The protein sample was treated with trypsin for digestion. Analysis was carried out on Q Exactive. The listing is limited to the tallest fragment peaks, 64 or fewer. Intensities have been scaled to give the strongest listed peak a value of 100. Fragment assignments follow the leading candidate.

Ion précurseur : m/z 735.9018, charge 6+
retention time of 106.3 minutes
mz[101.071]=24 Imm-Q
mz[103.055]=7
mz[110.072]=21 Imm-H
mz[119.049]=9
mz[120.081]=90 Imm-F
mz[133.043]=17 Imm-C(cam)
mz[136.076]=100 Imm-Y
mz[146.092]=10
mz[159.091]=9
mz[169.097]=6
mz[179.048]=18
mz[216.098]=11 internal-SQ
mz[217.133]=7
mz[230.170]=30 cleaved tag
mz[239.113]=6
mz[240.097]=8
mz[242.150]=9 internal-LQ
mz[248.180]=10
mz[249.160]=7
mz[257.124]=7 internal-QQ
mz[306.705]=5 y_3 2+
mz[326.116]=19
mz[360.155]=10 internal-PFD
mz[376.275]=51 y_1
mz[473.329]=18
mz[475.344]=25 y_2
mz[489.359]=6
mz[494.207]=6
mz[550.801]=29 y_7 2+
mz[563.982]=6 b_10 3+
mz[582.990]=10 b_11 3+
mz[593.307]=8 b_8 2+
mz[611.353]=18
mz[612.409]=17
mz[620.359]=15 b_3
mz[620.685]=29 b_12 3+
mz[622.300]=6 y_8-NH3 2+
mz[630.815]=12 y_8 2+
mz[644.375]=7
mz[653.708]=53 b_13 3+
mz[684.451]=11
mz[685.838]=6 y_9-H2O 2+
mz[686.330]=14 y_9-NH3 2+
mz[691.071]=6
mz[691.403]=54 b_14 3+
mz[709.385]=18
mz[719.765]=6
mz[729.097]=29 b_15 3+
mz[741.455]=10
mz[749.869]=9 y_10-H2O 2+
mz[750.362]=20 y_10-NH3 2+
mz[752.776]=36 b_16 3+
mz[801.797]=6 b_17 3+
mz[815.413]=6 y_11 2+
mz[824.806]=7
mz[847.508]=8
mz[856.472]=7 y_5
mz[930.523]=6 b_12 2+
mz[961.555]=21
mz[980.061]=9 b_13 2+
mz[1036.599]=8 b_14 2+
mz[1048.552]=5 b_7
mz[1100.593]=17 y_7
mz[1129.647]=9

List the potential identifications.
  FK[TMT6plex]DLGEEHFK[TMT6plex]GLVLIAFSQYLQQC[Carbamidomethyl]PFDEHVK[TMT6plex] - near certain, 99%